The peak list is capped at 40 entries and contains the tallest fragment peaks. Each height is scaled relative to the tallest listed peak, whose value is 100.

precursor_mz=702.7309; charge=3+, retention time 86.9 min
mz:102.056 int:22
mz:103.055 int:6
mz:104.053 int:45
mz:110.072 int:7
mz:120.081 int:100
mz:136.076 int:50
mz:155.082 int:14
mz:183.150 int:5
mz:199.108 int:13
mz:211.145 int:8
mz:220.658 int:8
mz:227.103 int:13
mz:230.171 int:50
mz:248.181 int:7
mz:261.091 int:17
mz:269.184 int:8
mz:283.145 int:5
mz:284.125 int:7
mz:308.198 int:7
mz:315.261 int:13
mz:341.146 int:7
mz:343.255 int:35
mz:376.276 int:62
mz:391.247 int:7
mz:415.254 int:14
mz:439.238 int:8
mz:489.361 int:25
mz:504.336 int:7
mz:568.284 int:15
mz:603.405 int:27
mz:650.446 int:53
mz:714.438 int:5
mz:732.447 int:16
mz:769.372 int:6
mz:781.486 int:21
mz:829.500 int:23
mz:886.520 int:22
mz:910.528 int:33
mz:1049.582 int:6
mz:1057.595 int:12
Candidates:
1. (tmt)-IPPLMEFYGPENLK(tmt) (prob. 0.99)
Theoretical neutral mass: 2105.1637 Da | Mass error: +3.4 ppm | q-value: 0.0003 | Protein: Sulfotransferase (SULT6B1, A0A669CMN7) | Neutral mass: 2105.171 Da
Assignments: y1 376.276; y2 489.361; y3 603.405; y4 732.447; y5 829.500; y5^2+ 415.254; y6 886.520; y7 1049.582; b1 343.255; b4 650.446; b5 781.486; b6 910.528; b7 1057.595; y4-H2O 714.438; a1 315.261; GP internal 155.082; PL-CO internal 183.150; PE-CO internal 199.108; PL internal 211.145; PE internal 227.103; ME internal 261.091; GPE internal 284.125; PPL internal 308.198; PEN internal 341.146; PPLM internal 439.238; PPLME internal 568.284; Imm-E 102.056; Imm-M 104.053; Imm-F 120.081; Imm-Y 136.076; whole tag 230.171

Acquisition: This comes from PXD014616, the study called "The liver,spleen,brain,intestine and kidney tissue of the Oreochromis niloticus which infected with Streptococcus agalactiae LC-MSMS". The sample analysed here came from Oreochromis niloticus niloticus. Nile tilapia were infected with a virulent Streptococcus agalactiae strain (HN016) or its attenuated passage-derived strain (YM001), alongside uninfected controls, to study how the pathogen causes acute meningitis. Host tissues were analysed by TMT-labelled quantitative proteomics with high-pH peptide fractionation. Experimental condition: fraction: 5. Protease: trypsin. Instrument = Q Exactive; fragmentation = HCD.